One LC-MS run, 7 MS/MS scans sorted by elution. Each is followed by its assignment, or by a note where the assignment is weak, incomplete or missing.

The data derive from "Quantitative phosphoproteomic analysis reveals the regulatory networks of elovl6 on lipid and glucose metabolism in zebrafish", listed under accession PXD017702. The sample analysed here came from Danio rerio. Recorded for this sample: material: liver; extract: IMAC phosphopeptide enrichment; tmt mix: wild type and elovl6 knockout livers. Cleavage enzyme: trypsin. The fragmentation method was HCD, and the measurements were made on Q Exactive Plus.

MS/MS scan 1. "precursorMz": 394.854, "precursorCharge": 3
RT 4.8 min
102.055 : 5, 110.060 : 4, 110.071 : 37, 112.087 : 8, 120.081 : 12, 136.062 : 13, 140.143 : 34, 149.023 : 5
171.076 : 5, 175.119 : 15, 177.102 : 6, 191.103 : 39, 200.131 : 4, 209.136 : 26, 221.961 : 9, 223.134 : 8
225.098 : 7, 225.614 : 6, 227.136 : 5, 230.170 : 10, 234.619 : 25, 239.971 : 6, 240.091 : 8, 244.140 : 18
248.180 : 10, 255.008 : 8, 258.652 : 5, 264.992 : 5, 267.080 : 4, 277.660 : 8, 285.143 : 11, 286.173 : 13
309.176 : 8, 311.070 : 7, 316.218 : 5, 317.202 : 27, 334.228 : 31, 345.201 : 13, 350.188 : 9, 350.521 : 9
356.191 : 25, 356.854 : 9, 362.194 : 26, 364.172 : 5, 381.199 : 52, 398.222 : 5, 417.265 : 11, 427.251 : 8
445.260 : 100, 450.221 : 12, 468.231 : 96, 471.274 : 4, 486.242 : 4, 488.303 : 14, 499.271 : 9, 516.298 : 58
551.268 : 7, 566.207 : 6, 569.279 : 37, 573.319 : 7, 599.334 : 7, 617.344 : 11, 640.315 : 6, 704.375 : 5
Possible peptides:
- [TMT6plex]-SQATSHS[Phospho]R (99%)
Calculated mass: 1181.5393 Da
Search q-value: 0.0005
Protein: Serine/threonine-protein kinase MRCK alpha isoform X1 (cdc42bpaa, A0AC58HQI4)
Precursor neutral mass: 1181.540 Da
Peak annotations:
110.071	Imm-H
112.087	Imm-R-NH3
175.119	y1
191.103	y3-H3PO4^2+
225.098	int(SH)
230.170	cleaved tag
234.619	y4-H3PO4^2+
240.091	y3^2+
244.140	y2-H3PO4
285.143	y5-H3PO4^2+
317.202	b1
362.194	parent-H3PO4^3+
381.199	y3-H3PO4
417.265	a2
427.251	b2-H2O
445.260	b2
468.231	y4-H3PO4
488.303	a3
499.271	b3-NH3
516.298	b3
566.207	y4
569.279	y5-H3PO4
599.334	b4-H2O
617.344	b4
640.315	y6-H3PO4
704.375	b5

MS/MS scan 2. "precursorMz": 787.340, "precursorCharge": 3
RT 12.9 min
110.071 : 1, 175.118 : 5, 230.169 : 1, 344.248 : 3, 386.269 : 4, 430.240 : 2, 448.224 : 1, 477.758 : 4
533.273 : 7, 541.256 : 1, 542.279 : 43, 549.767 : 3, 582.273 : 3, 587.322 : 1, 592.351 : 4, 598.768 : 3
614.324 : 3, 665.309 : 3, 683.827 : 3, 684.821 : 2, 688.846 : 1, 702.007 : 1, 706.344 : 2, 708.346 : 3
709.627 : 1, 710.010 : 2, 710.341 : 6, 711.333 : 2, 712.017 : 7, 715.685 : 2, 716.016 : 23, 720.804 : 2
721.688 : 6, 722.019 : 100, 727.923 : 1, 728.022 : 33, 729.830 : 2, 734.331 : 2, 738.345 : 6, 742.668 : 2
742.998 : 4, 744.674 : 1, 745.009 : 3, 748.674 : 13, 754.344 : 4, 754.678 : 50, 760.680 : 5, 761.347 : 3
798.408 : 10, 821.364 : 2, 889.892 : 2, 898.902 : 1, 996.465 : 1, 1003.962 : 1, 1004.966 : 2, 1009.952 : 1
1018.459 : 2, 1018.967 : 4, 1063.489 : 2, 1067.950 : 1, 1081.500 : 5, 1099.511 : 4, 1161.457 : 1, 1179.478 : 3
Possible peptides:
- [TMT6plex]-RHS[Phospho]SSS[Phospho]MDERPSPSPSAR (25%)
- [TMT6plex]-RHS[Phospho]SS[Phospho]SMDERPSPSPSAR (20%)
- [TMT6plex]-RHS[Phospho]S[Phospho]SSMDERPSPSPSAR (15%)
- [TMT6plex]-RHSSS[Phospho]S[Phospho]MDERPSPSPSAR (15%)
The fragments leave the site open.
Precursor neutral mass: 2358.998 Da
Peak annotations (first sequence):
110.071	Imm-H
175.118	y1
230.169	cleaved tag
386.269	b1
430.240	y4
477.758	y9^2+
533.273	y10-H2O^2+
542.279	y10^2+
592.351	b3-H3PO4
614.324	y6
665.309	y12^2+
754.678	parent-H3PO4^3+
798.408	y8
1179.478	b8-H3PO4

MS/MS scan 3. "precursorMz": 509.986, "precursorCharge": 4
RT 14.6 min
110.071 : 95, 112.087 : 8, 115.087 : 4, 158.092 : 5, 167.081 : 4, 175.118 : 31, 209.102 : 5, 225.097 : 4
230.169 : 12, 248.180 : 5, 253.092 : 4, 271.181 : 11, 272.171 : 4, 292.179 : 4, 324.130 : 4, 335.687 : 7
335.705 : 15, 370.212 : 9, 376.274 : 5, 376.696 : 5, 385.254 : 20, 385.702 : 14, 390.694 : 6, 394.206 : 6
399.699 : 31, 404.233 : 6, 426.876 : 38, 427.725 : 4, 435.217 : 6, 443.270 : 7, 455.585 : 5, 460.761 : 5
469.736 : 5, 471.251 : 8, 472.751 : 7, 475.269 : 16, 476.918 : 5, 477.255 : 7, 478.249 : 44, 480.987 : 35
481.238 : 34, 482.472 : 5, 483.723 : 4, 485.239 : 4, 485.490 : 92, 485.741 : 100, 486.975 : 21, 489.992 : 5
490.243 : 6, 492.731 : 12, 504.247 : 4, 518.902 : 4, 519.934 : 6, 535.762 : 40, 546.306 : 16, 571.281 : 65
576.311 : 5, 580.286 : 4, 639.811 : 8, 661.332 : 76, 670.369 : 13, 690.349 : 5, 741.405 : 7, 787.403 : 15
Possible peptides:
- [TMT6plex]-SSAADHADTDS[Phospho]ERPLR (98%)
Calculated mass: 2035.9163 Da
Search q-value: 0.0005
Protein: Wu:fc75a09 (wu:fc75a09, A0A2R8Q1H7)
Precursor neutral mass: 2035.915 Da
Peak annotations:
110.071	Imm-H
112.087	Imm-R-NH3
158.092	y1-NH3
175.118	y1
209.102	int(HA)
225.097	int(DH-CO)
230.169	cleaved tag
253.092	int(DH)
271.181	y4^2+
324.130	int(ADH)
335.705	y5^2+
370.212	y6-H3PO4^2+
385.254	y3
390.694	b6-H2O^2+
399.699	b6^2+
404.233	b2
427.725	y7-H3PO4^2+
435.217	b7^2+
475.269	b3
478.249	y8-H3PO4^2+
483.723	b8-H2O^2+
485.490	parent-H3PO4^4+
485.741	parent-H3PO4^4+ 13C
492.731	b8^2+
535.762	y9-H3PO4^2+
546.306	b4
571.281	y10-H3PO4^2+
639.811	y11-H3PO4^2+
661.332	b5

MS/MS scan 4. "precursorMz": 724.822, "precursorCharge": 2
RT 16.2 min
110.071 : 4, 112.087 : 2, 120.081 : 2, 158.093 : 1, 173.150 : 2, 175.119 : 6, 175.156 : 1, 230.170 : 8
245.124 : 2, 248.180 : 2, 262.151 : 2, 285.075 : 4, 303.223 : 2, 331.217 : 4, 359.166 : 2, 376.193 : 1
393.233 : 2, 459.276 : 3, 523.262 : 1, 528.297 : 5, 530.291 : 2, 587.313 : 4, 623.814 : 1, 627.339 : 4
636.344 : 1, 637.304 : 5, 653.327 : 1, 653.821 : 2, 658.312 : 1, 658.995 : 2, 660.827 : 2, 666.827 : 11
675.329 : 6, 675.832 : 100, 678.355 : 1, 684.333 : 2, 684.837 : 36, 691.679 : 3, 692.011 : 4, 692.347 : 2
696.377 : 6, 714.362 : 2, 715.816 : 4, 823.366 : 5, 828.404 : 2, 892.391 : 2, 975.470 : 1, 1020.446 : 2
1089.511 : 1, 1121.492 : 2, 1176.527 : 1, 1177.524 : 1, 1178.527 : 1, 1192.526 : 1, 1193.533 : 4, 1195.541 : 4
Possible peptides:
- [TMT6plex]-TQS[Phospho]GENFNSR (99%)
Calculated mass: 1447.6296 Da
Protein: Erbin isoform X1 (erbin, A0A8M2B233)
Precursor neutral mass: 1447.629 Da
Peak annotations:
112.087	Imm-R-NH3
120.081	Imm-F
158.093	y1-NH3
175.119	y1
230.170	cleaved tag
245.124	y2-NH3
262.151	y2
303.223	a1
331.217	b1
359.166	y3-NH3
376.193	y3
459.276	b2
523.262	y4
528.297	b3-H3PO4
637.304	y5
675.832	parent-H3PO4^2+
714.362	b5-H3PO4
715.816	parent-H2O^2+
823.366	y7
828.404	b6-H3PO4
892.391	y8-H3PO4
975.470	b7-H3PO4
1020.446	y9-H3PO4
1089.511	b8-H3PO4

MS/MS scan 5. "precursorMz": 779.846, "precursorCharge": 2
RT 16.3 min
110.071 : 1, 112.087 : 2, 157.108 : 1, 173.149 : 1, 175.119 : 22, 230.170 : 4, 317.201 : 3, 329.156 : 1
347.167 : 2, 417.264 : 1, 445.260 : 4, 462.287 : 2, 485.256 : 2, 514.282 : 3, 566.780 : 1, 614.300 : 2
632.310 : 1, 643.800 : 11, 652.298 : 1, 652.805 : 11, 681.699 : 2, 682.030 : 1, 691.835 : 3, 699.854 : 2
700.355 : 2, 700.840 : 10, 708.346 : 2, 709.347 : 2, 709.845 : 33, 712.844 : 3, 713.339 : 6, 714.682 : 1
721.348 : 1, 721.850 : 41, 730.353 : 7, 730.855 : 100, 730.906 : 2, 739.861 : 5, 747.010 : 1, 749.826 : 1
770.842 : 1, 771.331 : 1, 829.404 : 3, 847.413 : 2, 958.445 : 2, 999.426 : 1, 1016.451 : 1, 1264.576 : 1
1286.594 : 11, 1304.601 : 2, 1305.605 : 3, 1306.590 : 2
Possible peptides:
- [TMT6plex]-SQS[Phospho]WEERGDR (99%)
Calculated mass: 1557.6776 Da
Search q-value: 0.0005
Protein: GRB10-interacting GYF protein 2 (gigyf2, Q4KME6)
Precursor neutral mass: 1557.677 Da
Peak annotations:
112.087	Imm-R-NH3
157.108	y1-H2O
175.119	y1
230.170	cleaved tag
317.201	b1
329.156	y3-H2O
347.167	y3
417.264	a2
445.260	b2
485.256	y4-H2O
514.282	b3-H3PO4
614.300	y5-H2O
632.310	y5
643.800	b9-H3PO4^2+
700.355	b4-H3PO4
730.855	parent-H3PO4^2+
770.842	parent-H2O^2+
771.331	parent-NH3^2+
829.404	b5-H3PO4
958.445	b6-H3PO4
1016.451	y8-H3PO4
1286.594	b9-H3PO4

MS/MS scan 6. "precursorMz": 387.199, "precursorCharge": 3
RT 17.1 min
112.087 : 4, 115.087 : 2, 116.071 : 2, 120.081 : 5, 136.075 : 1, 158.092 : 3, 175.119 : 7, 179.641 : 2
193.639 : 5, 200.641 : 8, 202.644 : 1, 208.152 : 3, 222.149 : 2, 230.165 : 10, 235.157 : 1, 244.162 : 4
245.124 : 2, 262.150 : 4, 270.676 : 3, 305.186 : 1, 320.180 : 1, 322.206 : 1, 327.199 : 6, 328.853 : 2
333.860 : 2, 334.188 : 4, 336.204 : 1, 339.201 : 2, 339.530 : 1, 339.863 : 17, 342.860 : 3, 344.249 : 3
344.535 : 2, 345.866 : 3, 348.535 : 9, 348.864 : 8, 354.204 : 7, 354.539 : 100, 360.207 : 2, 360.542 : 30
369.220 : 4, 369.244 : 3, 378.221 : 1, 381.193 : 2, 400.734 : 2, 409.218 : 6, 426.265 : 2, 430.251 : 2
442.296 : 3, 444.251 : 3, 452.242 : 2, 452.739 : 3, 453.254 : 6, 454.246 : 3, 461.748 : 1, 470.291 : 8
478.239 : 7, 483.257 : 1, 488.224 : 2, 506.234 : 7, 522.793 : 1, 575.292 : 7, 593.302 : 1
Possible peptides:
- [TMT6plex]-RTPS[Phospho]FSR (75%)
- [TMT6plex]-RT[Phospho]PSFSR (20%)
The fragments leave the site open.
Protein: Insulin receptor substrate 2-B (irs4b, A0A8M3B1G1)
Precursor neutral mass: 1158.575 Da
Peak annotations (first sequence):
112.087	Imm-R-NH3
120.081	Imm-F
158.092	y1-NH3
175.119	y1
193.639	b1^2+
235.157	b2-H2O^2+
244.162	b2^2+
245.124	y2-NH3
262.150	y2
327.199	b4-H3PO4^2+
354.539	parent-H3PO4^3+
381.193	parent-H2O^3+
400.734	b5-H3PO4^2+
409.218	y3
444.251	b6-H3PO4^2+
470.291	b2-NH3
478.239	y4-H3PO4
575.292	y5-H3PO4

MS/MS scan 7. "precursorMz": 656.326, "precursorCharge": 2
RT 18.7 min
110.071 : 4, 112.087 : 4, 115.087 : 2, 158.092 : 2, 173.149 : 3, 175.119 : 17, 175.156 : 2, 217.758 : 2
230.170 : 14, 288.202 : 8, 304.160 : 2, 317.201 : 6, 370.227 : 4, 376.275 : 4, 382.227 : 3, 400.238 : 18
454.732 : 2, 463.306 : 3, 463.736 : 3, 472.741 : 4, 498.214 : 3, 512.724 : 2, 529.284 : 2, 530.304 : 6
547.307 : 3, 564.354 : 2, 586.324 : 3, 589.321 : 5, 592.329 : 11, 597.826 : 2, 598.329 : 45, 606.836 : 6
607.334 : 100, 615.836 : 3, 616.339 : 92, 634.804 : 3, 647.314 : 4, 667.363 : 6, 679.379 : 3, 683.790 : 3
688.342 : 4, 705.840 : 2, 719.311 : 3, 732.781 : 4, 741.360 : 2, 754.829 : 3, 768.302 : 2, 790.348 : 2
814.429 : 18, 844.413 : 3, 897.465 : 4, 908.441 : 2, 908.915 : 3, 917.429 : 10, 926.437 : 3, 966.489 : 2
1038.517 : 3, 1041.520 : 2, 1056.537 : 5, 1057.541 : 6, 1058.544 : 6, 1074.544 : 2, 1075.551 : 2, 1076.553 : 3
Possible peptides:
- [TMT6plex]-ST[Phospho]FHGGQLR (95%)
Calculated mass: 1310.6335 Da
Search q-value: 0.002
Precursor neutral mass: 1310.637 Da
Peak annotations:
110.071	Imm-H
112.087	Imm-R-NH3
158.092	y1-NH3
175.119	y1
230.170	cleaved tag
288.202	y2
317.201	b1
400.238	b2-H3PO4
463.736	b7-H3PO4^2+
498.214	b2
512.724	b7^2+
530.304	y5
547.307	b3-H3PO4
607.334	parent-H3PO4^2+
647.314	parent-H2O^2+
667.363	y6
814.429	y7
897.465	y8-H3PO4